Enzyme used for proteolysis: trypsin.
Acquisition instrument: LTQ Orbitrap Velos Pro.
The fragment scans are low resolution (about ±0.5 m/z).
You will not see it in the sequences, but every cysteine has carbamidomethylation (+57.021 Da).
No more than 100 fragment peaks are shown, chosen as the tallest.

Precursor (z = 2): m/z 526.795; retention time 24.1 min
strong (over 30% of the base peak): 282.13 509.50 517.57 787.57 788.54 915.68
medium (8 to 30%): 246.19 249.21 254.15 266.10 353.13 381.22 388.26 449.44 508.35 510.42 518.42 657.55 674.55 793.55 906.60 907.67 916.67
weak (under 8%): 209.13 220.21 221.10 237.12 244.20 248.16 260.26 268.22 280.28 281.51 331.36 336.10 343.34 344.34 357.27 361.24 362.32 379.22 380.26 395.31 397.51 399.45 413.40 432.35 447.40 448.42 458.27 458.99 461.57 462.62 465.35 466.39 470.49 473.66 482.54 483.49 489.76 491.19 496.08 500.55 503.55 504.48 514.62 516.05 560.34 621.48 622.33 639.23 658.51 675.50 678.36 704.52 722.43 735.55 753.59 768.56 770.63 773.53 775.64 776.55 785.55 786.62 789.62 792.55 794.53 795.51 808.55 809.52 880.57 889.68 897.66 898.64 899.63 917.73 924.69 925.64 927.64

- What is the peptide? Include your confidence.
  HQINQTALK
Confidence in the match: 99%

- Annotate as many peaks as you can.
  248.16 (b2-H2O) | 249.21 (b2-NH3) | 260.26 (y2) | 266.10 (b2) | 331.36 (y3) | 361.24 (b3-H2O) | 432.35 (y4) | 449.44 (y8-H2O 2+) | 517.57 (prec-H2O 2+) | 621.48 (b5) | 622.33 (b5 M+1) | 657.55 (y6-NH3) | 658.51 (y6-NH3 M+1) | 674.55 (y6) | 675.50 (y6 M+1) | 704.52 (b6-H2O) | 722.43 (b6) | 787.57 (y7) | 788.54 (y7 M+1) | 793.55 (b7) | 794.53 (b7 M+1) | 897.66 (y8-H2O) | 898.64 (y8-NH3) | 899.63 (y8-NH3 M+1) | 906.60 (b8) | 907.67 (b8 M+1) | 915.68 (y8) | 916.67 (y8 M+1)